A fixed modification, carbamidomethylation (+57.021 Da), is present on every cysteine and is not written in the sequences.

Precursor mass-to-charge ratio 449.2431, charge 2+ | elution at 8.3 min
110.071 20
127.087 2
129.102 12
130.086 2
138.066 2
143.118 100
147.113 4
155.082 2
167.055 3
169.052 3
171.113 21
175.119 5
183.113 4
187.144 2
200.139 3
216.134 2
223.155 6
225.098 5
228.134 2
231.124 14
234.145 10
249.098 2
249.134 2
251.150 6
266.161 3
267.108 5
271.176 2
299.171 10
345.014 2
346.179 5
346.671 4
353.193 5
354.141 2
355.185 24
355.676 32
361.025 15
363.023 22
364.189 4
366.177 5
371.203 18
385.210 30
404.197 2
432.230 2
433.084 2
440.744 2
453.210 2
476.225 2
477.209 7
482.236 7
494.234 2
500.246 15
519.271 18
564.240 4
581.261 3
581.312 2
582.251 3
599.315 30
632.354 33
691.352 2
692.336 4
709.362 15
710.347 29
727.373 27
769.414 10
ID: GIQVEHSK, 99%
Modified residues: none
Calculated mass: 896.4716 Da
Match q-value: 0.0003
Protein: Nucleosome assembly protein (A0A0F7SVD0)
Position in protein: 93-100
Species: Phaffia rhodozyma
Measured neutral mass: 896.472 Da
Residues whose order the peaks leave open: G1-I2
Ions assigned: 147.113 [y1], 234.145 [y2], 371.203 [y3], 500.246 [y4], 599.315 [y5], 727.373 [y6], 364.189 [y6++], 171.113 [b2], 299.171 [b3], 129.102 [y1-H2O], 130.086 [y1-NH3], 216.134 [y2-H2O], 353.193 [y3-H2O], 482.236 [y4-H2O], 709.362 [y6-H2O], 710.347 [y6-NH3], 355.185 [y6-H2O++], 355.676 [y6-NH3++], 143.118 [a2], 271.176 [a3], 200.139 [internal-QV-CO], 225.098 [internal-HS], 228.134 [internal-QV], 249.098 [internal-EH-H2O], 267.108 [internal-EH], 354.141 [internal-EHS], 366.177 [internal-VEH], 453.210 [internal-VEHS], 494.234 [internal-QVEH], 110.071 [imm. H]

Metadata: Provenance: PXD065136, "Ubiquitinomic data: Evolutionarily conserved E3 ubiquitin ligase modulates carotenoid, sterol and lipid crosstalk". Taxonomy: Phaffia rhodozyma. Conditions of this sample: strain: CBS 6938; material: cells; time: 12 h culture; extract: K-ε-GG ubiquitin remnant peptide enrichment. Protein cleavage by trypsin. Measured on Q Exactive HF-X (HCD).